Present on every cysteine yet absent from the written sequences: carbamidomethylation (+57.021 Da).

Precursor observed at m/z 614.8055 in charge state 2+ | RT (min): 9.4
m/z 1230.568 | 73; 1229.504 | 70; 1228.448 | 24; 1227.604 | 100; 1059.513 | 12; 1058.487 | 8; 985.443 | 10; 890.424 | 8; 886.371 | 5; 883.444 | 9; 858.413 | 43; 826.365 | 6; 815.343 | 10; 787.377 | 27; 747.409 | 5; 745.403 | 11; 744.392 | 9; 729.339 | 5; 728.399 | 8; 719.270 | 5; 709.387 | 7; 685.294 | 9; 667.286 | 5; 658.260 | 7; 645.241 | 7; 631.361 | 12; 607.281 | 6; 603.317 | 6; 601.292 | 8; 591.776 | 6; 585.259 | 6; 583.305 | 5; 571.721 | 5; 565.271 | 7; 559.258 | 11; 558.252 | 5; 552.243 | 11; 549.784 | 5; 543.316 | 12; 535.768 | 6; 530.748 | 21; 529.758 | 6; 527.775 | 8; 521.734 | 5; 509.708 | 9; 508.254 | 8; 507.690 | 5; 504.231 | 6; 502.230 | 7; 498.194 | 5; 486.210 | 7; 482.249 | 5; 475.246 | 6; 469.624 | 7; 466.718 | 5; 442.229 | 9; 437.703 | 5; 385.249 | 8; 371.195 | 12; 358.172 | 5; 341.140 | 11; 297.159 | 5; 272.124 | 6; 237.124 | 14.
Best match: VAAEAGEEEVPK (prob. 99%)
Modified residues: none; Calculated mass: 1227.5983 Da; Mass error: -1.5 ppm; Share of listed intensity explained: 17%; Bond coverage: 6 of 11; From protein: Ion transport 2 domain protein (Amuc_0236, B2UMD0); Precursor neutral mass: 1227.596 Da; Order not shown by the fragments: A3-E4, G6-E9, P11-K12
Annotation:
m/z 1230.568 | 73 = unknown; 1229.504 | 70 = unknown; 1228.448 | 24 = unknown; 1227.604 | 100 = unknown; 1059.513 | 12 = unknown; 1058.487 | 8 = y10; 985.443 | 10 = b10; 890.424 | 8 = unknown; 886.371 | 5 = b9; 883.444 | 9 = unknown; 858.413 | 43 = y8; 826.365 | 6 = unknown; 815.343 | 10 = unknown; 787.377 | 27 = y7; 747.409 | 5 = unknown; 745.403 | 11 = unknown; 744.392 | 9 = unknown; 729.339 | 5 = unknown; 728.399 | 8 = unknown; 719.270 | 5 = unknown; 709.387 | 7 = unknown; 685.294 | 9 = unknown; 667.286 | 5 = unknown; 658.260 | 7 = unknown; 645.241 | 7 = unknown; 631.361 | 12 = unknown; 607.281 | 6 = unknown; 603.317 | 6 = unknown; 601.292 | 8 = unknown; 591.776 | 6 = unknown; 585.259 | 6 = unknown; 583.305 | 5 = y5-H2O; 571.721 | 5 = unknown; 565.271 | 7 = y11²⁺; 559.258 | 11 = unknown; 558.252 | 5 = unknown; 552.243 | 11 = unknown; 549.784 | 5 = unknown; 543.316 | 12 = unknown; 535.768 | 6 = unknown; 530.748 | 21 = unknown; 529.758 | 6 = y10²⁺; 527.775 | 8 = unknown; 521.734 | 5 = unknown; 509.708 | 9 = unknown; 508.254 | 8 = unknown; 507.690 | 5 = unknown; 504.231 | 6 = unknown; 502.230 | 7 = unknown; 498.194 | 5 = unknown; 486.210 | 7 = unknown; 482.249 | 5 = unknown; 475.246 | 6 = unknown; 469.624 | 7 = unknown; 466.718 | 5 = unknown; 442.229 | 9 = b5; 437.703 | 5 = unknown; 385.249 | 8 = unknown; 371.195 | 12 = b4; 358.172 | 5 = unknown; 341.140 | 11 = unknown; 297.159 | 5 = unknown; 272.124 | 6 = unknown; 237.124 | 14 = unknown.

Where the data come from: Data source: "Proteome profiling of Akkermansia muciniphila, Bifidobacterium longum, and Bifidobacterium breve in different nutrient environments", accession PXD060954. This sample is of Akkermansia muciniphila ATCC BAA-835 origin. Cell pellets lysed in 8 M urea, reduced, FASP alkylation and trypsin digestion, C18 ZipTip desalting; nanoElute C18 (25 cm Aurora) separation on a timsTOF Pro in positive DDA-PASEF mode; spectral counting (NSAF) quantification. The sample: strain: ATCC BAA-835; treatment: monoculture; medium: BHI base medium; material: cell pellet; time: 24 h. Peptides were generated by digestion with trypsin. MS instrument: timsTOF Pro.